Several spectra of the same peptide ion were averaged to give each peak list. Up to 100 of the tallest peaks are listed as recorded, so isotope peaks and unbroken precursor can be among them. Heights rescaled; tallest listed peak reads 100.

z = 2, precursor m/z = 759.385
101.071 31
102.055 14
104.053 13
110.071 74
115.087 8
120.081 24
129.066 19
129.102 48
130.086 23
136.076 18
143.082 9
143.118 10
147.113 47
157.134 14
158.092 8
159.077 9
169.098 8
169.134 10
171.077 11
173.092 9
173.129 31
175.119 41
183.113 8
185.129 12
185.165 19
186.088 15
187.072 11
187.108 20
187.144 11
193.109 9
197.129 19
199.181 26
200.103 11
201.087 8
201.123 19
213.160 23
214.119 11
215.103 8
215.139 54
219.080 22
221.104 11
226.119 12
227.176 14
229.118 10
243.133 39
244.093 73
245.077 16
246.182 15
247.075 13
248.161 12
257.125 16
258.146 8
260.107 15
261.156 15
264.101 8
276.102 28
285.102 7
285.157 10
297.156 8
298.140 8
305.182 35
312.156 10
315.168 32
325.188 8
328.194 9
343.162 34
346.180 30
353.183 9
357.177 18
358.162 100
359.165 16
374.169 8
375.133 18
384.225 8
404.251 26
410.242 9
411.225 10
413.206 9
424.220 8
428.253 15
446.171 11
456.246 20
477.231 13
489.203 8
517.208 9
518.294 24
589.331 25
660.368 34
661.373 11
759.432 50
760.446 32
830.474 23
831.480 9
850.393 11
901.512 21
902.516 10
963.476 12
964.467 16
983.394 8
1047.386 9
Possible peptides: {"LEDMQAAVAANVGTK": "99%"}
PTMs: none
Molecular formula: C63H108N18O23S
Protein's organism: Escherichia coli
Residues the ladder does not order: L1-E2, A7-V8
Ion assignments: y1 = 147.11, y2 = 248.16, y3 = 305.18, y4 = 404.25, y5 = 518.29, y6 = 589.33, y7 = 660.37, y9 = 830.47, y10 = 901.51, b2 = 243.13, b3 = 358.16, b4 = 489.20, y1-H2O = 129.10, y1-NH3 = 130.09, a2 = 215.14, int AAN = 257.13, int VGT = 258.15, int ANV = 285.16, int DMQ = 375.13, int DMQA = 446.17, immonium Q = 101.07, immonium E = 102.06, immonium M = 104.05, b3 isotope = 359.17, y7 isotope = 661.37, y9 isotope = 831.48, y10 isotope = 902.52

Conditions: The origin of the sample is Escherichia coli. Fragmentation technique: HCD.